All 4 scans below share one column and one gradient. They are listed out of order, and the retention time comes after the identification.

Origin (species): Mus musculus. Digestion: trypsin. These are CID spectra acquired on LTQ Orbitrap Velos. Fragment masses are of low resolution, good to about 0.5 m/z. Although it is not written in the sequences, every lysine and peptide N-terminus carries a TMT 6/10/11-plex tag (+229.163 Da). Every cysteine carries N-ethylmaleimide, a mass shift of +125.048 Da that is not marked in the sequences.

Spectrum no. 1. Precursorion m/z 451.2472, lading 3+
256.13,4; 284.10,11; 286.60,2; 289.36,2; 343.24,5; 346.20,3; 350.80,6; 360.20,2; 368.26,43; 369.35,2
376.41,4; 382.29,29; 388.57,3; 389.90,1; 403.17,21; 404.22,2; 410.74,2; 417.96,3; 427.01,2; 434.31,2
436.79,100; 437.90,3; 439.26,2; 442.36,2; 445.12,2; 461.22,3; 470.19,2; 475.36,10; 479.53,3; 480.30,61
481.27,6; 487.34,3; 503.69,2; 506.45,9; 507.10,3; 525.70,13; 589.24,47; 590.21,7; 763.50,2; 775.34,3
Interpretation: LHPWWGGGGR
Reliability: 99%
Ions assigned: 346.20 (y4), 403.17 (y5), 775.34 (y7), 436.79 (y8^2), 343.24 (b1), 480.30 (b2), 382.29 (b4^2), 475.36 (b5^2), 589.24 (y6 or b9^2), 404.22 (y5 isotope), 481.27 (b2 isotope)
tR = 27.3 min

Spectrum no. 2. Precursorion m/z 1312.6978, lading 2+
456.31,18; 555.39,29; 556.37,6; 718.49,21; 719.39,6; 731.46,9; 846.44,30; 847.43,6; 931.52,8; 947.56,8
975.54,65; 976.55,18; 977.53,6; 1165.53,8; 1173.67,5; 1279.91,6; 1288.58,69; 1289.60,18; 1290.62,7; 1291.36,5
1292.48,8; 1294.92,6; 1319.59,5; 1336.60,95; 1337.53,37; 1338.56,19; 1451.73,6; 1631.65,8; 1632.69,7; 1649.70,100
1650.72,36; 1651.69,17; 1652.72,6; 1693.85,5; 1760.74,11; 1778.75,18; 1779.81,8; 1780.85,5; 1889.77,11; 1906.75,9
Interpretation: LIVYQEPTDGNSFSLSQEVLR
Reliability: 99%
Ions assigned: 731.46 (y6), 931.52 (y8), 1165.53 (y10), 1336.60 (y12), 1451.73 (y13), 1649.70 (y15), 1778.75 (y16), 1906.75 (y17), 456.31 (b2), 555.39 (b3), 718.49 (b4), 846.44 (b5), 975.54 (b6), 1173.67 (b8), 1288.58 (b9), 1693.85 (b13), 1780.85 (b14), 1319.59 (y12-17), 1631.65 (y15-18), 1760.74 (y16-18), 1889.77 (y17-17), 947.56 (a6), 556.37 (b3 isotope), 719.39 (b4 isotope), 847.43 (b5 isotope), 976.55 (b6 isotope), 1289.60 (b9 isotope), 1337.53 (y12 isotope), 1650.72 (y15 isotope), 1779.81 (y16 isotope)
tR = 97.2 min

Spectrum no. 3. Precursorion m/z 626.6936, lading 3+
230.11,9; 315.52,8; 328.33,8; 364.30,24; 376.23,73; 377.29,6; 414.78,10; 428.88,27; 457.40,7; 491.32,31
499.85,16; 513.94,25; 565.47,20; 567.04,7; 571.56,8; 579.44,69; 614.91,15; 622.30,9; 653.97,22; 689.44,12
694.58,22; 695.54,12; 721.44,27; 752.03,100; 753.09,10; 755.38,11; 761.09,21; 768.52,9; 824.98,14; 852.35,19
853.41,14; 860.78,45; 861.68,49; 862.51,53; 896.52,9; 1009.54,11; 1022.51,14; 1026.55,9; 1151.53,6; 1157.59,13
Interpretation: LIRDEGLMVMDK
Reliability: 99%
Ions assigned: 376.23 (y1), 491.32 (y2), 622.30 (y3), 721.44 (y4), 852.35 (y5), 1022.51 (y7), 1151.53 (y8), 768.52 (y11^2), 364.30 (b4^2), 428.88 (b5^2), 457.40 (b6^2), 1026.55 (b7), 513.94 (b7^2), 1157.59 (b8), 579.44 (b8^2), 694.58 (b10^2), 752.03 (b11^2), 1009.54 (b7-17), 377.29 (y1 isotope)
tR = 56.4 min

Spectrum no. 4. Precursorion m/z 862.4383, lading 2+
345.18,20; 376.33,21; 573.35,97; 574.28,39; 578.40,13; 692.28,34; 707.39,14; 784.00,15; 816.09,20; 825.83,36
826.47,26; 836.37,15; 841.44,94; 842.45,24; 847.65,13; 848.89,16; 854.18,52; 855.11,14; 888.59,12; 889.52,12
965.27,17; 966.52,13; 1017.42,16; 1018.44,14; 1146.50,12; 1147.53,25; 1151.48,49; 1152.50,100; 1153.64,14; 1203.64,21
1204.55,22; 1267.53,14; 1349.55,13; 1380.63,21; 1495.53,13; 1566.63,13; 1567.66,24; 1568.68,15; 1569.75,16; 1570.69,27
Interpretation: DLDWEEEMAK
Reliability: 99%
Ions assigned: 376.33 (y1), 578.40 (y3), 707.39 (y4), 836.37 (y5), 1151.48 (y7), 345.18 (b1), 573.35 (b3), 1017.42 (b6), 1146.50 (b7), 574.28 (b3 isotope)
tR = 55.0 min